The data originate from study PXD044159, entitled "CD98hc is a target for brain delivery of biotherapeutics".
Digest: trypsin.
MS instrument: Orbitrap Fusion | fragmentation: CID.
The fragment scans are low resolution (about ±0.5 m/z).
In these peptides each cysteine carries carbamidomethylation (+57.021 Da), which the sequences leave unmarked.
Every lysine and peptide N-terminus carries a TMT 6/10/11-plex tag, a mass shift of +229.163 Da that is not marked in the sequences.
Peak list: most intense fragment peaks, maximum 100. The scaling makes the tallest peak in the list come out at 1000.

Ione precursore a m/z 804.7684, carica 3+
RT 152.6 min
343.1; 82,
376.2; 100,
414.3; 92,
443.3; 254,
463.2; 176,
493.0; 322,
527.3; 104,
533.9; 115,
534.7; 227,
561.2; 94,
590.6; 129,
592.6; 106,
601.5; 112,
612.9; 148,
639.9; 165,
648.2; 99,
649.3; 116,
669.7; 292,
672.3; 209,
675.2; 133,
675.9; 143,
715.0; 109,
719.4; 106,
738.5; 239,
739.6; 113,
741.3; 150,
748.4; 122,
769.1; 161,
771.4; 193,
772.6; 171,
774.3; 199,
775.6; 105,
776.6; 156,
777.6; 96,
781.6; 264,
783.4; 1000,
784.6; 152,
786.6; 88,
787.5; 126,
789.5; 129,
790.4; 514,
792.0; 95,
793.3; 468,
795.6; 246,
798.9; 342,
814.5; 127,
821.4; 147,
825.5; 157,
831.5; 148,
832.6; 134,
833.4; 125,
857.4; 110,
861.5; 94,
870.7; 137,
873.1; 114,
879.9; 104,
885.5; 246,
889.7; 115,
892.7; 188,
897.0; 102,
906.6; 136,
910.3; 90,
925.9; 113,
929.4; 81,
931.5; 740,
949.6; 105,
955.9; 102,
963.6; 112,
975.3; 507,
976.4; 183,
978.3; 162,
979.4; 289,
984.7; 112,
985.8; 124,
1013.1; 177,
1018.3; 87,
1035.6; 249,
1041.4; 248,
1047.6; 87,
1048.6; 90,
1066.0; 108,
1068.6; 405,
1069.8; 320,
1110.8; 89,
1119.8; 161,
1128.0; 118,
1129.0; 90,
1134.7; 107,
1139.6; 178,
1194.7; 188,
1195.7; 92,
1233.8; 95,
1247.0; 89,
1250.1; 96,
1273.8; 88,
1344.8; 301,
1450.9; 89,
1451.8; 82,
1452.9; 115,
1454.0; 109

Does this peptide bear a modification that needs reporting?
None.

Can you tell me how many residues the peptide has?
20 residues long.

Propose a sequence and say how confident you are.
LIAPNFVMSAAHCVANVNVR - very high

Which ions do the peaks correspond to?
672.3: y6; 771.4: y7; 931.5: y8; 1068.6: y9; 1139.6: y10; 649.3: y12^2; 715.0: y13^2; 1035.6: y19^2; 738.5: b5; 885.5: b6; 493.0: b7^2; 1273.8: b10; 1344.8: b11; 741.3: b12^2; 821.4: b13^2; 906.6: b15^2; 963.6: b16^2; 1013.1: b17^2; 1119.8: b19^2; 798.9: prec-18^3; 739.6: b5 13C

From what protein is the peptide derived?
Neutrophil elastase (ELANE, P08246), residues 59 to 78.